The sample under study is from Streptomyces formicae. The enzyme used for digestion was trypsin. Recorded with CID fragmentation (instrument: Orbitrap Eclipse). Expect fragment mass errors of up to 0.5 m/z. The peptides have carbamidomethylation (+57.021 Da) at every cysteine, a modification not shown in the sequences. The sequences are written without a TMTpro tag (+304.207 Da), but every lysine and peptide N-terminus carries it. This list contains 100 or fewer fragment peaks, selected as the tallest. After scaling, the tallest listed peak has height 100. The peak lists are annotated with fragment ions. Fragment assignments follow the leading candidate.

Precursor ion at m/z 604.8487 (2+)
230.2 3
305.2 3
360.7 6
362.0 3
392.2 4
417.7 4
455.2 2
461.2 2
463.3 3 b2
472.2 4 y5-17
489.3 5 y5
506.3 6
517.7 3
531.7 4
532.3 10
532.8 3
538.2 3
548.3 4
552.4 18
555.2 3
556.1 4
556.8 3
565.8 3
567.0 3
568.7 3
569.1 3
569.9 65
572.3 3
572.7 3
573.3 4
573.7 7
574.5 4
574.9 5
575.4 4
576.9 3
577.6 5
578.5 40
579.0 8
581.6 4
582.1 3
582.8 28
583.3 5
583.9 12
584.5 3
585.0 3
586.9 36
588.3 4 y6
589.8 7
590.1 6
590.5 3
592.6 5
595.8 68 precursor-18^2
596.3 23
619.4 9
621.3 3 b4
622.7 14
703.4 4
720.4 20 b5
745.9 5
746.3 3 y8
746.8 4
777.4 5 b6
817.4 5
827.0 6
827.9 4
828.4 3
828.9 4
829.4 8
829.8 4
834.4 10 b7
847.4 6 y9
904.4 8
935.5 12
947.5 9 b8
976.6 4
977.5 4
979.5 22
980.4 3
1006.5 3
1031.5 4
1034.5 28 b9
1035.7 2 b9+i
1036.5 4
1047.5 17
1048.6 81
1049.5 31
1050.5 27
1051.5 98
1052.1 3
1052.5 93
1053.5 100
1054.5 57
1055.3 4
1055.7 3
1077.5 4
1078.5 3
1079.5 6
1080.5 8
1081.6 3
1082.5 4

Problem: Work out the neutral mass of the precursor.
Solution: (m/z − 1.00728) × 2 = 1207.683 Da.

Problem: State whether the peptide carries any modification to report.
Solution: No, none.

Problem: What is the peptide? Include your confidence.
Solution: GTGTVGGLSR
Conf.: very strong, 98%
Not ruled out: none found

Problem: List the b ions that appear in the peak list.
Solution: b2, b4, b5, b6, b7, b8 and b9.